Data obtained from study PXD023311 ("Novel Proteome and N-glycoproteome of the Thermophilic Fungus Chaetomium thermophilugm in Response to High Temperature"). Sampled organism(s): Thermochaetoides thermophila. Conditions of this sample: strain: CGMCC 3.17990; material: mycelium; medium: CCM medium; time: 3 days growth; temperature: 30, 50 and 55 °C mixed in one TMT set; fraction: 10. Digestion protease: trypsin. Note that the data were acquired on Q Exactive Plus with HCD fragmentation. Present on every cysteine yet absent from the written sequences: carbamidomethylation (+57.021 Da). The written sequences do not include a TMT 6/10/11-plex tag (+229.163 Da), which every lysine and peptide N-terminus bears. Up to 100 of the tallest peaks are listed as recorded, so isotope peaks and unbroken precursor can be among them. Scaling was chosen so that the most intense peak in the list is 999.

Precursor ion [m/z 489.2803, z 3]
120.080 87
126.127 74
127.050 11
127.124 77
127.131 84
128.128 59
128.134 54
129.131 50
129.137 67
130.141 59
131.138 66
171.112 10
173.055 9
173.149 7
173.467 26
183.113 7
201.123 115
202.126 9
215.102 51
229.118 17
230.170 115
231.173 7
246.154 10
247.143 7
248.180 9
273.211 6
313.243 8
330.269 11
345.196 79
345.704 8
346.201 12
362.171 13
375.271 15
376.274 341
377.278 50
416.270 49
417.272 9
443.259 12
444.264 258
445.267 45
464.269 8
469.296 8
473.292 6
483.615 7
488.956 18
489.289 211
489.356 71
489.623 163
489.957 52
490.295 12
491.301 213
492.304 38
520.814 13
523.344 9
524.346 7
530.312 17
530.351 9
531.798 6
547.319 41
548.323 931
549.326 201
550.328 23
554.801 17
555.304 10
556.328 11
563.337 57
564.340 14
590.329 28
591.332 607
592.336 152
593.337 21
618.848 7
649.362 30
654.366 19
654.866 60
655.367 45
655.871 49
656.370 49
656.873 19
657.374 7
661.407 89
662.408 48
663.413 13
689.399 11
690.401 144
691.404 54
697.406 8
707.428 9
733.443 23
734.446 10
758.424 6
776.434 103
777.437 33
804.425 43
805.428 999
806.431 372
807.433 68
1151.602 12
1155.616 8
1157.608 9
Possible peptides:
- DVFVDIGDK (confidence 99%)
Modifications: only the fixed ones
Formula: C61[13C]8H110N12[15N]2O20
Calculated monoisotopic mass: 1464.8230 Da
Mass error: -2.7 ppm
Intensity explained: 83%
Backbone bonds with an ion: 8 of 8
Protein: IMP-specific 5'-nucleotidase 1 (CTHT_0011740, G0S0Z1)
What each peak is:
376.274: y_1 +K
491.301: y_2 +D
246.154: y_2^2
548.323: y_3 +G
661.407: y_4 +I
776.434: y_5 +D
345.196: b_1 +D
444.264: b_2 +V
591.332: b_3 +F
690.401: b_4 +V
805.428: b_5 +D
473.292: y_2-H2O
530.312: y_3-H2O
758.424: y_5-H2O
416.270: a_2
563.337: a_3
662.408: a_4
777.437: a_5
171.112: internal IG
173.055: internal GD
201.123: internal DI-CO
215.102: internal VD
229.118: internal DI
247.143: internal VF
362.171: internal FVD
120.080: imm. F
230.170: cleaved tag
126.127: tag reporter
127.124: tag reporter
127.131: tag reporter
128.128: tag reporter
128.134: tag reporter
129.131: tag reporter
129.137: tag reporter
130.141: tag reporter
131.138: tag reporter
202.126: internal DI-CO 13C
231.173: cleaved tag 13C
346.201: b_1 13C
377.278: y_1 13C
417.272: a_2 13C
445.267: b_2 13C
492.304: y_2 13C
549.326: y_3 13C
550.328: y_3 13C2
564.340: a_3 13C
592.336: b_3 13C
593.337: b_3 13C2
663.413: a_4 13C
691.404: b_4 13C
806.431: b_5 13C
807.433: b_5 13C2